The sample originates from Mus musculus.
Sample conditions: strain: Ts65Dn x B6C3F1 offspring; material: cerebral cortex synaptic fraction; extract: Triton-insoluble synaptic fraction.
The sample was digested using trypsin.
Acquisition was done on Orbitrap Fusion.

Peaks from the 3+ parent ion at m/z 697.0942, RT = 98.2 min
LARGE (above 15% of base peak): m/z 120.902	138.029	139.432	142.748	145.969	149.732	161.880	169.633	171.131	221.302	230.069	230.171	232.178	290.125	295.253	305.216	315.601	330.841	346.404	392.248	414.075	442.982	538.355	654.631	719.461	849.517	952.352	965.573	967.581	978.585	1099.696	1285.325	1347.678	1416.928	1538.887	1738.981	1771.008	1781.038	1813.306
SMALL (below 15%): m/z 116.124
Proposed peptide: (+304.21)-SPSTISLK(+304.21)ESK(+304.21)
Probability correct: 90%
PTMs: a TMTpro tag on the N-terminus, a TMTpro tag on K8 and a TMTpro tag on K11 | Monoisotopic mass: 2088.2612 Da | Precursor error: -0.2 ppm | Source protein: Protein piccolo (Pclo, Q9QYX7) | Position in protein: 126-136 | Protein's organism: Mus musculus | Observed mass: 2088.261 Da | Residues the ladder does not order: P2-L7, K8-E9, S10-K11
Interpreted peaks: 538.355 y(2), 1099.696 y(4), 849.517 y(10)^2, 392.248 b(1), 305.216 tag ion